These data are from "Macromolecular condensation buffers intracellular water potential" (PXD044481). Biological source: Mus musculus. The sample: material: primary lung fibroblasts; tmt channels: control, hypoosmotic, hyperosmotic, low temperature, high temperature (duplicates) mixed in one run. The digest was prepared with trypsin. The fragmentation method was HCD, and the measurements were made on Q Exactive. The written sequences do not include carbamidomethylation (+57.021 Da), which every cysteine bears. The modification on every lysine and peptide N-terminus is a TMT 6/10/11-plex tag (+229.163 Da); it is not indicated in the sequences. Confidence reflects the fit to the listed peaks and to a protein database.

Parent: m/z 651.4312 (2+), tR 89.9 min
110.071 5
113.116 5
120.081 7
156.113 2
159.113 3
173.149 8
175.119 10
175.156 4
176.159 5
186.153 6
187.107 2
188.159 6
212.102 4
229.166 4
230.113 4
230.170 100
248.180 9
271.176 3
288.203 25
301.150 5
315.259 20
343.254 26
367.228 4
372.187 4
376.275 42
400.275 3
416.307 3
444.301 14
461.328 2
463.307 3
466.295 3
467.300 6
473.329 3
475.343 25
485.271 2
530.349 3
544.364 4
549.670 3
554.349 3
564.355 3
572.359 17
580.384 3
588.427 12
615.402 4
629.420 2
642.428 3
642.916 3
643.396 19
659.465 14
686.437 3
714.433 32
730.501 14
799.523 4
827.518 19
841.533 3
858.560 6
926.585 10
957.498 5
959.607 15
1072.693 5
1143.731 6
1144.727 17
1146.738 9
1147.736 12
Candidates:
1. LTQAAIVK, probability 99%
Elemental formula: C54[13C]8H110N12[15N]2O15; Precursor error: -0.4 ppm; Share of listed intensity explained: 68%; Bond coverage: 7 of 7; Organism: Mus musculus; Observed mass: 1300.848 Da; Residues the ladder does not order: none
Explained peaks:
y1 376.275
y2 475.343
y3 588.427
y4 659.465
y5 730.501
y6 858.560
y7 959.607
b1 343.254
b2 444.301
b3 572.359
b4 643.396
b5 714.433
b6 827.518
b7 926.585
y6-NH3 841.533
b3-H2O 554.349
a1 315.259
a2 416.307
a3 544.364
a4 615.402
a5 686.437
a6 799.523
parent-H2O 2+ 642.428
parent-NH3 2+ 642.916
TQ-H2O internal 212.102
TQ internal 230.113
TQA internal 301.150
TQAA internal 372.187
tag ion 230.170